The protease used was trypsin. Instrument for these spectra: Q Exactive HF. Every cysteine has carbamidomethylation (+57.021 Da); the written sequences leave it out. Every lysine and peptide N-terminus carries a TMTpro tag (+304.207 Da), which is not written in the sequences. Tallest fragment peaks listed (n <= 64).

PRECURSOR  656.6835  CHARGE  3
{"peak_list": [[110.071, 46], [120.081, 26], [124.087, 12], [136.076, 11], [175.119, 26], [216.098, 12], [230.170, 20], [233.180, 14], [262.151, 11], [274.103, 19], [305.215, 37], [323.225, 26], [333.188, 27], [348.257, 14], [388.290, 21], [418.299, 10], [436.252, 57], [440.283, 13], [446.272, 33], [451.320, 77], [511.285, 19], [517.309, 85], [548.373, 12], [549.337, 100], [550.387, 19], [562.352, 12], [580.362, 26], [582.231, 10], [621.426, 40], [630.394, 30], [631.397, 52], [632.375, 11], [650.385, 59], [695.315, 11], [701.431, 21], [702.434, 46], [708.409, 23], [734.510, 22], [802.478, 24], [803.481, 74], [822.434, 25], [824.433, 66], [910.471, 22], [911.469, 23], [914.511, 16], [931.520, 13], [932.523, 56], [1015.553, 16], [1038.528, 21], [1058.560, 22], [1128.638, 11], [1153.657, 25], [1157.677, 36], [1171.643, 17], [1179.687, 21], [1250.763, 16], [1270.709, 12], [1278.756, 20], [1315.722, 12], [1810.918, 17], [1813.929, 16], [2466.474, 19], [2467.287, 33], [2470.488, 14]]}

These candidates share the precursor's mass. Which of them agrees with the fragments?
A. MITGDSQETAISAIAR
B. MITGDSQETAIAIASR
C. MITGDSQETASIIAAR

Result: B, MITGDSQETAIAIASR. The b and y ions that match come to 10 for A, 13 for B and 9 for C.

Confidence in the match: firm, 99%
Ions assigned:
b2+: 549.337
y5+: 517.309
b3+: 650.385
b1+: 436.252
tag ion: 305.215
y4+: 446.272
y6+: 630.394
y3+: 333.188
y1+: 175.119
b5+: 822.434
y8+: 802.478
y7+: 701.431
int. TGD: 274.103
y9+: 931.520
y2+: 262.151
b3-H2O+: 632.375